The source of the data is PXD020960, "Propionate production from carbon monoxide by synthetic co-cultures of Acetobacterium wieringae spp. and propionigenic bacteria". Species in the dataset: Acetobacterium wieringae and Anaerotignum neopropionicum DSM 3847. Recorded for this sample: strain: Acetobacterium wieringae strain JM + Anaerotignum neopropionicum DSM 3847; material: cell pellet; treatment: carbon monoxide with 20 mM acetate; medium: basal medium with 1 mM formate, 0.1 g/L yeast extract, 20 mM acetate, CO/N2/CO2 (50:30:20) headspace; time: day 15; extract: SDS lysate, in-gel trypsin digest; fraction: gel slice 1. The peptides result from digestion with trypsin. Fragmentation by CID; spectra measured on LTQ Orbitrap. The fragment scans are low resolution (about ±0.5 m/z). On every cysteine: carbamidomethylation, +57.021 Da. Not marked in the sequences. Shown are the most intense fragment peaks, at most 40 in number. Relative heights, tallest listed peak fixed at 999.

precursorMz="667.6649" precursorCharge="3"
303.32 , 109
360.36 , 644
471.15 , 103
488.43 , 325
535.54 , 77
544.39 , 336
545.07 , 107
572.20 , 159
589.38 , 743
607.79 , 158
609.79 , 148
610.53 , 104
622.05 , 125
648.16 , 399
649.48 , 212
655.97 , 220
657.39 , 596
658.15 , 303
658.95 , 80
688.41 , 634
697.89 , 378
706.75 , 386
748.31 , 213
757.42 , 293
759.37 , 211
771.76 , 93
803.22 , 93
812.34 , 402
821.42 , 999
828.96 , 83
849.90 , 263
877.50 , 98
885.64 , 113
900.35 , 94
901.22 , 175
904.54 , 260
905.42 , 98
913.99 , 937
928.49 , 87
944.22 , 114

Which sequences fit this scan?
1) GHFSSVDVVEGQAVTQGQR | confident

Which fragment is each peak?
303.32 = y2, 360.36 = y3, 488.43 = y4, 589.38 = y5, 622.05 = b12++, 657.39 = b13++, 688.41 = y6, 706.75 = b14++, 757.42 = b15++, 759.37 = y7, 821.42 = b16++, 849.90 = b17++, 913.99 = b18++, 928.49 = b9

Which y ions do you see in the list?
y2, y3, y4, y5, y6 and y7.

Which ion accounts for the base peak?
m/z 821.42 corresponds to b16++, i.e. the first 16 residues (GHFSSVDVVEGQAVTQ), charge 2+.